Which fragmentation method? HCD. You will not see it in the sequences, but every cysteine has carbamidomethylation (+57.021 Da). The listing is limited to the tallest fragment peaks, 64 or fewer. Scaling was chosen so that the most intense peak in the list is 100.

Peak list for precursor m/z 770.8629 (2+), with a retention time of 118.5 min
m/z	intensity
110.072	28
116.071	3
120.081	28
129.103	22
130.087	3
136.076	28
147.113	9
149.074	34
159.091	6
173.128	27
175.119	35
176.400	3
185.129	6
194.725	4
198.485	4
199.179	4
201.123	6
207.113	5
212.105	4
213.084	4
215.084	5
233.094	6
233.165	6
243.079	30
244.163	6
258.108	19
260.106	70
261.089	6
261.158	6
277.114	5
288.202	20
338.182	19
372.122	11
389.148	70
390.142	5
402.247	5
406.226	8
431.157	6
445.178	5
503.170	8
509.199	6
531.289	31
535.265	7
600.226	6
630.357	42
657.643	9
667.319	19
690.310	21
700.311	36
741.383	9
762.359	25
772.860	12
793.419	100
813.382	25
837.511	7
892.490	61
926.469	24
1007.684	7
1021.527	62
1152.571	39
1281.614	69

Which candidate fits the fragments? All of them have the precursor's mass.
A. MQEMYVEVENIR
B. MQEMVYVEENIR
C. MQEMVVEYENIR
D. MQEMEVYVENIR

D, which is MQEMEVYVENIR.

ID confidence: high
Peaks accounted for: y1 +R (175.12), y2 +I (288.20), y3 +N (402.25), y4 +E (531.29), y5 +V (630.36), y6 +Y (793.42), y7 +V (892.49), y8 +E (1021.53), y9 +M (1152.57), y10 +E (1281.61), b2 +MQ (260.11), b3 +E (389.15), b2-17 (243.08), b3-17 (372.12), internal EM-28 (233.09), internal QE (258.11), internal EM (261.09), Imm-Y (136.08)